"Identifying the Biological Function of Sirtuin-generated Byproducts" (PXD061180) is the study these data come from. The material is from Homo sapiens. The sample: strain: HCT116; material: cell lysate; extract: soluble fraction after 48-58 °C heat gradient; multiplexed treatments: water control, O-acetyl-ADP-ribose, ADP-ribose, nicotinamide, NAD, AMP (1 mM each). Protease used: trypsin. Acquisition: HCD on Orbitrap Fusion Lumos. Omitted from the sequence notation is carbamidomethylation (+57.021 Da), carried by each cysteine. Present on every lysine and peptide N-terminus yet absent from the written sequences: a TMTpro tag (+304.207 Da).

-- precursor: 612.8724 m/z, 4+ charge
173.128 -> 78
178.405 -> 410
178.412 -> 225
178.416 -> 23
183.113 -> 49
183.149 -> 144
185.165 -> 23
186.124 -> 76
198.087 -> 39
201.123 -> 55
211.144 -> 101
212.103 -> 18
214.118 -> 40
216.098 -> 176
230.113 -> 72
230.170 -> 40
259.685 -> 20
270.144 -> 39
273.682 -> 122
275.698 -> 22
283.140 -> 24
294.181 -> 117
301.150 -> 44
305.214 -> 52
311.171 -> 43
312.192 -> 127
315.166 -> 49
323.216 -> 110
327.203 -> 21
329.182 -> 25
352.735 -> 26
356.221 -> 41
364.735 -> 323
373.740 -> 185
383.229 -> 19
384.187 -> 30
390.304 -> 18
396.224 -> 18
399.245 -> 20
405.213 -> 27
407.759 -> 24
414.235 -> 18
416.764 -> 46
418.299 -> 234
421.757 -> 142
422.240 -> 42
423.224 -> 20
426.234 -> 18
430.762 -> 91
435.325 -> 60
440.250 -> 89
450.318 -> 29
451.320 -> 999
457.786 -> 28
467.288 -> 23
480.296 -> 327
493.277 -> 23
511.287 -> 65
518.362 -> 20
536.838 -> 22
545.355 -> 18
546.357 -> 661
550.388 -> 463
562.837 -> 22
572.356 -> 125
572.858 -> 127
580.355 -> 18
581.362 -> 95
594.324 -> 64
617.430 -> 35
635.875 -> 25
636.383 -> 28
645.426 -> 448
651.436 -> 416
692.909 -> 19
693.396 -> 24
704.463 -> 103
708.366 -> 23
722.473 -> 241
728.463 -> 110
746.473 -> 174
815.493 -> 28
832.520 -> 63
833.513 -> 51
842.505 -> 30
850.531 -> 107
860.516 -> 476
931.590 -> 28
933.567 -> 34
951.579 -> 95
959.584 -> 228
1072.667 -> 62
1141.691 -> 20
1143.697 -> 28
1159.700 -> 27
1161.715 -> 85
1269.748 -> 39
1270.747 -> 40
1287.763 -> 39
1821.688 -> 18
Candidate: LQVTNVLSQPLTQATVK
Estimated confidence: 99%
Calculated mass: 2447.4609 Da | Backbone bonds with an ion: 15 of 16 | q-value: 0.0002 | From protein: Dolichyl-diphosphooligosaccharide--protein glycosyltransferase subunit 2 (RPN2, P04844) | Position in protein: 290-306 | Neutral mass: 2447.460 Da | Order not shown by the fragments: P10-L11
Assigned peaks: 173.128 [internal-VT-CO], 183.113 [internal-VT-H2O], 183.149 [internal-PL-CO], 186.124 [internal-NV-CO], 198.087 [internal-TN-H2O], 201.123 [internal-VT], 211.144 [internal-PL], 212.103 [internal-TQ-H2O], 214.118 [internal-NV], 216.098 [internal-TN], 230.113 [internal-TQ], 275.698 [y2(2+)], 283.140 [internal-TQA-H2O], 294.181 [internal-PLT-H2O], 301.150 [internal-TQA], 305.214 [cleaved tag], 311.171 [internal-QVT-H2O], 312.192 [internal-PLT], 315.166 [internal-VTN], 327.203 [internal-NVL], 329.182 [internal-QVT], 352.735 [y4-H2O(2+)], 390.304 [a1], 414.235 [internal-VTNV], 416.764 [y5-H2O(2+)], 418.299 [b1], 426.234 [internal-LSQP], 440.250 [internal-QPLT], 451.320 [y1], 467.288 [y6-H2O(2+)], 511.287 [internal-PLTQA], 518.362 [a2], 546.357 [b2], 550.388 [y2], 572.356 [y8-H2O(2+)], 572.858 [y8-H2O(2+) 13C], 581.362 [y8(2+)], 617.430 [a3], 636.383 [y9-H2O(2+)], 645.426 [b3], 651.436 [y3], 704.463 [y4-H2O], 722.473 [y4], 728.463 [b4-H2O], 746.473 [b4], 832.520 [y5-H2O], 833.513 [y5-NH3], 842.505 [b5-H2O], 850.531 [y5], 860.516 [b5], 931.590 [a6], 933.567 [y6-H2O], 951.579 [y6], 959.584 [b6], 1072.667 [b7], 1141.691 [b8-H2O], 1143.697 [y8-H2O], 1159.700 [b8], 1161.715 [y8], 1269.748 [b9-H2O], 1270.747 [b9-H2O 13C], 1287.763 [b9]